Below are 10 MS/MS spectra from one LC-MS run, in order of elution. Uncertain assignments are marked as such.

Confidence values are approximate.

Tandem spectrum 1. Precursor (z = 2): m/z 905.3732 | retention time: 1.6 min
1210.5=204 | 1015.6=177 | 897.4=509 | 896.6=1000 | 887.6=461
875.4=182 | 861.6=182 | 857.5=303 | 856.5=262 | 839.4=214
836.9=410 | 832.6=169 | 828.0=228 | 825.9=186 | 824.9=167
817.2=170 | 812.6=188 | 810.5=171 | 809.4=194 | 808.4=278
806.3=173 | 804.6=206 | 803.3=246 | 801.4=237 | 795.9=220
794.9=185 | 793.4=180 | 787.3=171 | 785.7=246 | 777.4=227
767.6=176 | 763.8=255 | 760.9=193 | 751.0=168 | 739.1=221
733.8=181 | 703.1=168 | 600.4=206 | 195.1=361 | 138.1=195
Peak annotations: 896.6 p-18^2, 836.9 y18^2, 195.1 b2, 808.4 y17^2, 828.0 y18-18^2, 600.4 y6 or b7, 1210.5 y12 or b13, 861.6 b10
Potential peptides:
* HGSSSGSSSSYGQ(deam)HGSGSR | 0.65
* other | 0.35

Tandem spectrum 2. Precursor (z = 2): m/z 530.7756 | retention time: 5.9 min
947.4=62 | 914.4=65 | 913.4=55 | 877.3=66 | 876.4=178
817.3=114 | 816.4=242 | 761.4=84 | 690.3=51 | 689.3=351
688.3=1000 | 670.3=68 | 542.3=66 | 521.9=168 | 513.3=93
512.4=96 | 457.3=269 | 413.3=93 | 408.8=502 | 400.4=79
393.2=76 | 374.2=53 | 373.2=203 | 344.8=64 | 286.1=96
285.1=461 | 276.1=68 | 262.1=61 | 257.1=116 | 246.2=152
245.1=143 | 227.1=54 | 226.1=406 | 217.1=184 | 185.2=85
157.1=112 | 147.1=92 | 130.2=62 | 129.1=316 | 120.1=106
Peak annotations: 688.3 y7, 408.8 y8^2, 689.3 y7 M+1, 129.1 y1-18, 457.3 y9^2, 816.4 y8, 373.2 b3, 217.1 a2, 521.9 p-18^2, 245.1 b2, 817.3 y8 M+1, 147.1 y1, 670.3 y7-18, 914.4 b9, 344.8 y7^2, 262.1 y2, 913.4 y9, 374.2 b3 M+1
Potential peptides:
* FPKPGGSQDK | 0.99
Molecular formula: C47H73N13O15
Share of listed intensity explained: 60%
From protein: Secretogranin-3 (SCG3, Q8WXD2)
Residues: 20-29
Order not fixed by the main ion series: P4-Q8

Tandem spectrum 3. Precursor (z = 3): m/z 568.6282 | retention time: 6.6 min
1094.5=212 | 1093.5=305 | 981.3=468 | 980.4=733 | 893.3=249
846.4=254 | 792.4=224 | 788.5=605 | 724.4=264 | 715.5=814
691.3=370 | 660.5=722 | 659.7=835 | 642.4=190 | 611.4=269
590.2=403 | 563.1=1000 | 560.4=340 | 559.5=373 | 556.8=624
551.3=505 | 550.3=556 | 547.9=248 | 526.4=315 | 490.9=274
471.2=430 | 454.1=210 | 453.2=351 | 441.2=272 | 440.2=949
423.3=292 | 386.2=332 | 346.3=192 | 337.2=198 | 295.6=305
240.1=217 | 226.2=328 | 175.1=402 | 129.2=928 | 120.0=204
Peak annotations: 440.2 y11^3, 129.2 b2^2, 659.7 y11^2, 980.4 y8, 788.5 y13^2, 981.3 y8 M+1, 590.2 y4, 175.1 y1, 691.3 y5, 453.2 y3, 386.2 b3, 295.6 y4^2, 1093.5 y9, 490.9 y8^2, 611.4 b5, 724.4 b6 or y12^2, 893.3 y7, 792.4 y6, 240.1 b2-17, 1094.5 y9 M+1, 346.3 y5^2
Potential peptides:
* KKEPQISTTTHYN(deam)R | 0.98
Molecular formula: C73H118N22O25
Share of listed intensity explained: 53%
From protein: Receptor-type tyrosine-protein phosphatase zeta (PTPRZ1, P23471)
Residues: 456-469
Order not fixed by the main ion series: P4-Q5, Y12-N13

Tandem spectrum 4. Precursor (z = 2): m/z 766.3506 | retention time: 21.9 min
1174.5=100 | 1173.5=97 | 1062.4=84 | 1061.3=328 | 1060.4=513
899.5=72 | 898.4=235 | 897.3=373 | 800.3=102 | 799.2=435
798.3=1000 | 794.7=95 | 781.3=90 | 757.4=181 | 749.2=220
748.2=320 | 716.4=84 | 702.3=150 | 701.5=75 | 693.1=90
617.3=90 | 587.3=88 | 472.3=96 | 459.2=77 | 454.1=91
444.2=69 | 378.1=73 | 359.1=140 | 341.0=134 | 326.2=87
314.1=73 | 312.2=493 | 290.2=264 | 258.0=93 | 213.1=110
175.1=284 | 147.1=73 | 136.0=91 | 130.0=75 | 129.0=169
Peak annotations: 798.3 y6, 1060.4 y8, 312.2 y2, 799.2 y6 M+1, 897.3 y7, 1061.3 y8 M+1, 175.1 y1, 898.4 y7 M+1, 757.4 p-18^2, 129.0 b2, 702.3 y11^2, 359.1 b4, 341.0 b4-18, 1173.5 y9, 472.3 b5, 258.0 b3, 136.0 Y immonium, 454.1 b5-18, 617.3 b6-18, 781.3 y6-17, 587.3 y4 or y9^2, 444.2 a5
Potential peptides:
* GAQ(deam)TLYVPNC(cam)DHR | 0.90
Molecular formula: C64H98N20O22S
Share of listed intensity explained: 72%
From protein: Insulin-like growth factor-binding protein 6 (IGFBP6, P24592)
Residues: 181-193
Order not fixed by the main ion series: G1-A2, P8-D11

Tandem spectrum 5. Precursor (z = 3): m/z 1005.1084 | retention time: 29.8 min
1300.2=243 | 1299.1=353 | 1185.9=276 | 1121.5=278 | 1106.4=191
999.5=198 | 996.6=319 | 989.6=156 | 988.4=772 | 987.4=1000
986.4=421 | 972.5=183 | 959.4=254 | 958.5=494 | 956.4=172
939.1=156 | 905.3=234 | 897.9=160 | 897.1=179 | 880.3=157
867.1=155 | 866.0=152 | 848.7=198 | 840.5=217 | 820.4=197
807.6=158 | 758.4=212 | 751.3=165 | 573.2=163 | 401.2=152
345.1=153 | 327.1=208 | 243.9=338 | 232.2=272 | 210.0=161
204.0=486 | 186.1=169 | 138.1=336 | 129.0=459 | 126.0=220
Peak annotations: 1299.1 y22^2, 1185.9 y20^2, 232.2 y2, 905.3 y16^2, 1106.4 y19^2
Potential peptides:
* KTGEPEC(cam)QC(cam)LEAC(cam)RPSYVPVC(cam)GSDGR selected as M+1 | 0.60
* other | 0.40

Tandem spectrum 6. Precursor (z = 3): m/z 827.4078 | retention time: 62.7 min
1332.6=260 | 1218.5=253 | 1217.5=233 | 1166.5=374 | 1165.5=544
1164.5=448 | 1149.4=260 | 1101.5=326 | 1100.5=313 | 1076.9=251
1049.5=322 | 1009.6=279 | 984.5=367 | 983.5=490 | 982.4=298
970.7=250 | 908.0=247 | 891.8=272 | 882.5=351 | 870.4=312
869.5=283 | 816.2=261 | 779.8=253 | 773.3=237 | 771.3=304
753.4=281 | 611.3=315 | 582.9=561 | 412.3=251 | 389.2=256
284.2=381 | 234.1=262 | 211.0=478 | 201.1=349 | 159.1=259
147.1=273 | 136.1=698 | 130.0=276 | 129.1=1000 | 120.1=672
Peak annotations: 129.1 y1-18, 136.1 Y immonium, 120.1 F immonium, 1165.5 y10, 1166.5 y10 M+1, 882.5 y8, 870.4 y15^2, 982.4 b8, 869.5 b7, 753.4 y7, 147.1 y1, 234.1 y2, 159.1 W immonium
Potential peptides:
* KAFC(cam)SFQIYAVPWQ(deam)GTM(ox)TLSK | 0.40
* KAFC(cam)SFQ(deam)IYAVPWQGTM(ox)TLSK | 0.25
* KAFC(cam)SFQIYAVPWQGTM(ox)TLSK selected as M+1 | 0.15
* other | 0.20

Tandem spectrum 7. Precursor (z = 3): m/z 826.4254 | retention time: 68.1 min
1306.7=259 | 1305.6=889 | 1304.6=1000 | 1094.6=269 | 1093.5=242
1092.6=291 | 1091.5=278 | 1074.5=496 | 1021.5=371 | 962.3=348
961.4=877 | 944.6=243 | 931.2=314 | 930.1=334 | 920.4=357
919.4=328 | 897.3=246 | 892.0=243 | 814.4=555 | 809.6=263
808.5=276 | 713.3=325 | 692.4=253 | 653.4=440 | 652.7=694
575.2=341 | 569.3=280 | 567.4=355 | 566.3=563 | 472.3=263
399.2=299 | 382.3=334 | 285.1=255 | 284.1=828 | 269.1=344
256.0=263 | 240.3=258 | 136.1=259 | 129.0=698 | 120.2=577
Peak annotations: 1304.6 y11, 1305.6 y11 M+1, 961.4 b8, 129.0 y1-18, 652.7 y11^2, 120.2 F immonium, 814.4 b7, 1074.5 b9, 1021.5 y9, 962.3 b8 M+1, 269.1 b2, 382.3 b3, 472.3 b8-18^2, 692.4 y6
Potential peptides:
* MHITLCDFIVPWDTLSTTQKK | 0.90
Molecular formula: C112H177N27O32S2
Share of listed intensity explained: 48%
From protein: Metalloproteinase inhibitor 2 (TIMP2, P16035)
Residues: 122-142
Order not fixed by the main ion series: M1-H2, T4-D7, P11-W12, D13-L15, S16-K21

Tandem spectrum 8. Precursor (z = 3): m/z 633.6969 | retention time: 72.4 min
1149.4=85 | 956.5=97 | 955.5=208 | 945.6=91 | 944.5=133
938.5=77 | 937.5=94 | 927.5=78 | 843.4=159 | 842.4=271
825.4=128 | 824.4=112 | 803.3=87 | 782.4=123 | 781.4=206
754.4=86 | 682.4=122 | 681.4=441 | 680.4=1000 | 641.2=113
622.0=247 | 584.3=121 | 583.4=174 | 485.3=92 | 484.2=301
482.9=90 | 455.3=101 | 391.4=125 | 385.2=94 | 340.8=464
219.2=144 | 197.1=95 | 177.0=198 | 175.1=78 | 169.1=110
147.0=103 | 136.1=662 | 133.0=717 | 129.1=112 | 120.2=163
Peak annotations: 680.4 y6, 136.1 Y immonium, 340.8 y6^2, 681.4 y6 M+1, 484.2 y4, 842.4 b8, 955.5 b9, 781.4 y7, 583.4 y5, 120.2 F immonium, 843.4 b8 M+1, 944.5 y8, 825.4 b8-17, 391.4 y7^2, 782.4 y7 M+1, 641.2 b6-17, 824.4 b8-18, 455.3 b4-17, 956.5 b9 M+1, 385.2 y3, 937.5 b9-18, 485.3 y4 M+1, 945.6 y8 M+1, 754.4 b7-17, 175.1 y1
Potential peptides:
* QPFVQ(deam)GLALYTPVVLPR | 0.95
Molecular formula: C91H143N21O23
Share of listed intensity explained: 70%
From protein: Angiotensinogen (AGT, P01019)
Residues: 212-228
Order not fixed by the main ion series: Q1-A8, L15-P16

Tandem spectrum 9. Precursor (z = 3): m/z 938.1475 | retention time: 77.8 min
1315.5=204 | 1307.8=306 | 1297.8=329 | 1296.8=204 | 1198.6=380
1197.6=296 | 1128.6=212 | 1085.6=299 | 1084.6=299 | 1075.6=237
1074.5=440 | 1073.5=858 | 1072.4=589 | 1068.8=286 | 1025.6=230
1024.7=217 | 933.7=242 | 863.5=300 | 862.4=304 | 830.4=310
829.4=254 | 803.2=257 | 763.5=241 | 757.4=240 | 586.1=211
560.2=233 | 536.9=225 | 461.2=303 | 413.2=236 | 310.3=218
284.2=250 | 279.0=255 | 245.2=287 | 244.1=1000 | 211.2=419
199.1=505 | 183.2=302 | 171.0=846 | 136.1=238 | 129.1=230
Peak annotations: 244.1 y2, 171.0 a2, 1072.4 y9, 199.1 b2, 1198.6 y20^2, 862.4 y7, 763.5 y6, 757.4 b13^2, 136.1 Y immonium, 129.1 y1-18, 536.9 y9^2
Potential peptides:
* VVSMDENFHPLN(deam)ELIPLVYIQDPK selected as M+1 | 0.70
* other | 0.30

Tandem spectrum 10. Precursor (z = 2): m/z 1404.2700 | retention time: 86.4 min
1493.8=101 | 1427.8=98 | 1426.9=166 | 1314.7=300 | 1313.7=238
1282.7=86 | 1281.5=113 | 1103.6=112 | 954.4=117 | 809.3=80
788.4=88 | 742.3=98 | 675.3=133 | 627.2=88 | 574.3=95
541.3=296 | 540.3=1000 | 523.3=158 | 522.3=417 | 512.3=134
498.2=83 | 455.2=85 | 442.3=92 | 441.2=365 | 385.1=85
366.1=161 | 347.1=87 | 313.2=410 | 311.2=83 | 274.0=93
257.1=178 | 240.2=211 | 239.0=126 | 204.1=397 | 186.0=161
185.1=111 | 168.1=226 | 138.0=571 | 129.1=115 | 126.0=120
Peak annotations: 540.3 b5, 522.3 b5-18, 313.2 b3, 441.2 b4, 541.3 b5 M+1, 1313.7 y12, 1426.9 y13, 512.3 a5, 675.3 y6, 129.1 y1-18, 1281.5 b12, 1103.6 y10, 185.1 b2, 1493.8 b14, 1427.8 y13 M+1, 574.3 y5, 442.3 b4 M+1, 788.4 y7, 347.1 y3, 1282.7 b12 M+1, 809.3 b8
Potential peptides:
* LAQKVPTADLEDVLPLAEDITNILSK selected as M+1 | 0.60
* other | 0.40

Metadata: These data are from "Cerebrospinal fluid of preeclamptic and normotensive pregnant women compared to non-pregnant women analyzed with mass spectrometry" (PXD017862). This sample is of Homo sapiens origin. Conditions of this sample: material: cerebrospinal fluid. Proteolysis: trypsin. Note that the data were acquired on Orbitrap Fusion Lumos with HCD fragmentation. Fragments were measured at unit resolution, so match them within 0.5 m/z.